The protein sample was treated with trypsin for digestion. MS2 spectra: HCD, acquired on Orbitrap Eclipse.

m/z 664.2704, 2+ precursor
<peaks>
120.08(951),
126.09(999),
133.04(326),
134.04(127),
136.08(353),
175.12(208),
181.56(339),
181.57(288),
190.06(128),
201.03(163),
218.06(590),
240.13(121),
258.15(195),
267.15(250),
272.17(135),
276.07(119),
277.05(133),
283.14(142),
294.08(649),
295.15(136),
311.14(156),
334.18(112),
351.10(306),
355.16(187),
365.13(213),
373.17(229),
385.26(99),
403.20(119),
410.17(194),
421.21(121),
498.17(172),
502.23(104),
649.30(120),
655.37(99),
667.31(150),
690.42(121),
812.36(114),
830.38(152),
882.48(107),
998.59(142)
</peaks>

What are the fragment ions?
134.04 y1 +D | 294.08 y2 +C(+57.02) | 351.10 y3 +G | 498.17 y4 +F | 295.15 b2 +FF | 410.17 b3 +D | 667.31 b5 +SK(+42.01) | 830.38 b6 +Y | 276.07 y2-H2O | 649.30 b5-H2O | 812.36 b6-H2O | 267.15 a2 | 190.06 internal GC(+57.02)-CO | 218.06 internal GC(+57.02) | 240.13 internal SK(+42.01)-H2O | 258.15 internal SK(+42.01) | 283.14 internal YF-CO | 311.14 internal YF | 334.18 internal K(+42.01)Y | 355.16 internal DSK(+42.01)-H2O | 365.13 internal FGC(+57.02) | 373.17 internal DSK(+42.01) | 403.20 internal SK(+42.01)Y-H2O | 421.21 internal SK(+42.01)Y | 120.08 Imm-F | 126.09 Imm-K(ac)-NH3 | 133.04 Imm-C(cam) | 136.08 Imm-Y

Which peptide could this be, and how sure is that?
FFDSK(+42.01)YFGC(+57.02)D
Estimated confidence: secure, 99%
Runners-up: nothing close

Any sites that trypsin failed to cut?
None present.

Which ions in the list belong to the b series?
b2, b3, b5 and b6.

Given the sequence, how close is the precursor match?
Referenced to the computed m/z of 664.2686, the error is +2.7 ppm.

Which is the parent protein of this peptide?
Uridine kinase (URK1, P27515), residues 492 to 501.